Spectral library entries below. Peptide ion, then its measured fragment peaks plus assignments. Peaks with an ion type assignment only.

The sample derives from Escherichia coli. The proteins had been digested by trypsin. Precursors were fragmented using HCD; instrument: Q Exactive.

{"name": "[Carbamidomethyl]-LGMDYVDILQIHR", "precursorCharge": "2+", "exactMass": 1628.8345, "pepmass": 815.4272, "mz": [136.076, 143.118, 158.092, 171.113, 175.119, 200.138, 228.134, 295.150, 312.179, 425.262, 474.201, 553.321, 666.407, 779.491, 894.520, 993.587, 1156.659, 1271.675, 1402.718, 1459.739], "intensity": [44, 100, 9, 10, 45, 15, 42, 5, 7, 6, 22, 6, 10, 20, 24, 16, 14, 12, 7, 16], "assignment": ["Y immonium", "a1", "y1-NH3", "b1", "y1", "a2", "b2", "y2-NH3", "y2", "y3", "b4", "y4", "y5", "y6", "y7", "y8", "y9", "y10", "y11", "y12"]}
How sure: 85%

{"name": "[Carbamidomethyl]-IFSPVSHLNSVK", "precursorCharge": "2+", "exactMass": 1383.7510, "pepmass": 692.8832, "mz": [110.071, 120.081, 129.102, 130.086, 143.118, 147.113, 157.098, 169.134, 171.112, 185.092, 197.128, 207.112, 225.098, 235.106, 251.150, 290.186, 318.180, 338.181, 405.211, 421.218, 433.244, 447.256, 452.221, 490.779, 534.302, 560.345, 648.342, 697.401, 784.433, 883.497, 980.551, 1050.553, 1067.585, 1214.657], "intensity": [15, 12, 12, 5, 100, 8, 2, 5, 3, 2, 6, 6, 3, 4, 2, 38, 10, 3, 6, 2, 2, 4, 2, 3, 5, 4, 2, 3, 8, 2, 13, 3, 13, 6], "assignment": ["H immonium", "F immonium", "y1-H2O", "y1-NH3", "a1", "y1", "internal-SP-CO", "internal-PV-CO", "b1", "internal-SP", "internal-PV", "internal-FS-CO", "internal-SH", "internal-FS", "internal-HL", "a2", "b2", "internal-SHL", "b3", "internal-PVSH", "y8-H2O²⁺", "y4", "internal-SHLN", "y9²⁺", "y10²⁺", "y5", "internal-PVSHLN", "y6", "y7", "y8", "y9", "y10-NH3", "y10", "y11"]}
How sure: 85%

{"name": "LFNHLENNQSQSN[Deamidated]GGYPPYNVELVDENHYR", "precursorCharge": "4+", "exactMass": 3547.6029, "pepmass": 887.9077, "mz": [512.256, 582.280, 589.286, 700.335, 718.328, 754.391, 824.394, 833.348, 864.406, 868.431, 872.916, 932.419, 964.450, 965.459, 982.482, 1045.505, 1093.494, 1110.540, 1174.545, 1197.572, 1273.627, 1387.666, 1647.772, 1744.812], "intensity": [7, 10, 8, 7, 13, 9, 10, 16, 11, 6, 100, 14, 16, 17, 6, 12, 11, 8, 16, 6, 7, 6, 8, 11], "assignment": ["b4", "y14³⁺", "y4", "internal-PPYNVE", "y5", "b6", "y13²⁺", "y6", "y14-NH3²⁺", "b7", "y14²⁺", "y7", "b8-H2O", "b8-NH3", "b8", "y8", "b9-NH3", "b9", "y9", "b10", "y10", "y11", "y13", "y14"]}
How sure: 85%
Lower-ranked matches: LFNHLENNQSQ[Deamidated]SNGGYPPYNVELVDENHYR - 10%